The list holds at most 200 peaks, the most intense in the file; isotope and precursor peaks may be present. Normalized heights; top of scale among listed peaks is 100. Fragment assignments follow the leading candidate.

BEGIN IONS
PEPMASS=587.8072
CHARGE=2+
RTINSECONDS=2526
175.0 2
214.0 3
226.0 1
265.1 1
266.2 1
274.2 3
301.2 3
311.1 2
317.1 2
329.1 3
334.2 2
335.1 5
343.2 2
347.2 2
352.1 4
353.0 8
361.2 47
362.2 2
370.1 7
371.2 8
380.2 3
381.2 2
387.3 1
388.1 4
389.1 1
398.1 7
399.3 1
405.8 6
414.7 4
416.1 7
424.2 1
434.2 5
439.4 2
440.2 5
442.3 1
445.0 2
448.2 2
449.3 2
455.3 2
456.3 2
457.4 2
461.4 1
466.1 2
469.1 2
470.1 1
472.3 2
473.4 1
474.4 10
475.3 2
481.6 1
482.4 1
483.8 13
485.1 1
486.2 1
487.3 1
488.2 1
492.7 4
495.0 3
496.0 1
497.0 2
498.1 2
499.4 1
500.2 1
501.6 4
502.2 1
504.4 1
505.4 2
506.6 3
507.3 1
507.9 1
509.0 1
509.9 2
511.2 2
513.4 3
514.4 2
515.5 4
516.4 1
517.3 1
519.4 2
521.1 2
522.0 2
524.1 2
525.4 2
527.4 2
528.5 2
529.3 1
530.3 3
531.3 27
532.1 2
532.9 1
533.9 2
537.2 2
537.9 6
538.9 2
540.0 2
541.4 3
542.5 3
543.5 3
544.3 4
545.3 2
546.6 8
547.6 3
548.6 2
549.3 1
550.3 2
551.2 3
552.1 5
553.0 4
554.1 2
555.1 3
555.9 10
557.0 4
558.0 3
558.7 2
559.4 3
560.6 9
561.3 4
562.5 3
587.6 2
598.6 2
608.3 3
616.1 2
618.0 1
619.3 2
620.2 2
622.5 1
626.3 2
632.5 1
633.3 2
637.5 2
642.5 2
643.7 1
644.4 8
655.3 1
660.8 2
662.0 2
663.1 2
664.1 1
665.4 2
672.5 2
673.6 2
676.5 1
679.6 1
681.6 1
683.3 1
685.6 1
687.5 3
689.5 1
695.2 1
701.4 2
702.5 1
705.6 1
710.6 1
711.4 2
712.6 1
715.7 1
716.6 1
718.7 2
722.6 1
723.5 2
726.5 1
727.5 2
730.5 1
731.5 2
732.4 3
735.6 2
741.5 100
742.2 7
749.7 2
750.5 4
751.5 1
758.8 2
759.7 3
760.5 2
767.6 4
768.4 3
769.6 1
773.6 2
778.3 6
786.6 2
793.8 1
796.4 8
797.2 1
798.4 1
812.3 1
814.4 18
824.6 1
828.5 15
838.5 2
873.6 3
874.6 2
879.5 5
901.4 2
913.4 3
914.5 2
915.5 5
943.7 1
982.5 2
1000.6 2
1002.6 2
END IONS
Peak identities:
274.2  y2 +VR
361.2  y3 +S
474.4  y4 +I
531.3  y5 +G
741.5  y7 +PL
371.2  y7(2+)
828.5  y8 +S
915.5  y9 +S
434.2  b5
814.4  b9
329.1  b4-H2O
416.1  b5-H2O
626.3  b7-H2O
796.4  b9-H2O
362.2  y3+i
475.3  y4+i
797.2  b9-H2O+i
Best hit: (fo)-GSSSSPLGISVR - 25%; else GS(fo)SSSPLGISVR - 25%; else GSSS(fo)SPLGISVR - 20%; else GSS(fo)SSPLGISVR - 15%

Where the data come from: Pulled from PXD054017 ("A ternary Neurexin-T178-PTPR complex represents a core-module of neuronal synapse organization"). Species listed for the study: Mus musculus and Rattus norvegicus. Multi-epitope affinity purifications with many antibodies against synaptic proteins, using solubilized mouse brain membranes, were analysed by label-free MS to map trans-synaptic protein networks; IgG and target-knockout APs serve as negative controls. Knockdown of the tetraspanin T178B in cultured neurons tested its role in the Neurexin-T178-PTPR core module. Conditions of this sample: material: brain membrane fraction; treatment: affinity purification with anti-NRX1-3; method: Orbitrap Elite, CID top10. Digestion was done with trypsin. The data were collected using CID fragmentation. Fragment tolerance: 0.5 m/z.